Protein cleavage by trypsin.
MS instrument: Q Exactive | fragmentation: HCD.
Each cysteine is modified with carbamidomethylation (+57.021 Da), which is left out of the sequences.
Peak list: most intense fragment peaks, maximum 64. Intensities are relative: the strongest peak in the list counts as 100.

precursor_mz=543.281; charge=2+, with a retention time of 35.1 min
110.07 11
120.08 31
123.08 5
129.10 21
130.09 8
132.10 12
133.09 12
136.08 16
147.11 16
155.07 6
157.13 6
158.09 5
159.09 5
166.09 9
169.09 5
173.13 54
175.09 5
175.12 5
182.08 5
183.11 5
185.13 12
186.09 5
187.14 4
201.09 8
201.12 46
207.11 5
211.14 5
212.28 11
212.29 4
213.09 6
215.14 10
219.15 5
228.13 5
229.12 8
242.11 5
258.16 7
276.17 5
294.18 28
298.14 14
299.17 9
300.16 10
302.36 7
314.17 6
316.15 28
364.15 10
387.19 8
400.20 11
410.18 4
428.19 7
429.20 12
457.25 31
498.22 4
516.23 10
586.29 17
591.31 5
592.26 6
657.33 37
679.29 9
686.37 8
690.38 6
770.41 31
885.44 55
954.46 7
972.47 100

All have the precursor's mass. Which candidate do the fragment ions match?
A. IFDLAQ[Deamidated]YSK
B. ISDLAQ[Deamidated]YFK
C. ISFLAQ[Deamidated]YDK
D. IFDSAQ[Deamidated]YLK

B, namely ISDLAQ[Deamidated]YFK. Count of matched b and y ions: 2 for A, 10 for B, 4 for C and 2 for D.

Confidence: 99%
Fragment matches:
120.08 → imm. F
129.10 → y1-H2O
130.09 → y1-NH3
136.08 → imm. Y
147.11 → y1
157.13 → internal-LA-CO
173.13 → a2
183.11 → b2-H2O
185.13 → internal-LA
201.09 → internal-AQ[Deamidated]
201.12 → b2
229.12 → internal-DL
276.17 → y2-H2O
294.18 → y2
298.14 → b3-H2O
300.16 → internal-DLA
314.17 → internal-LAQ[Deamidated]
316.15 → b3
364.15 → internal-AQ[Deamidated]Y
387.19 → internal-SDLA
429.20 → internal-DLAQ[Deamidated]
457.25 → y3
586.29 → y4
657.33 → y5
770.41 → y6
885.44 → y7
954.46 → y8-H2O
972.47 → y8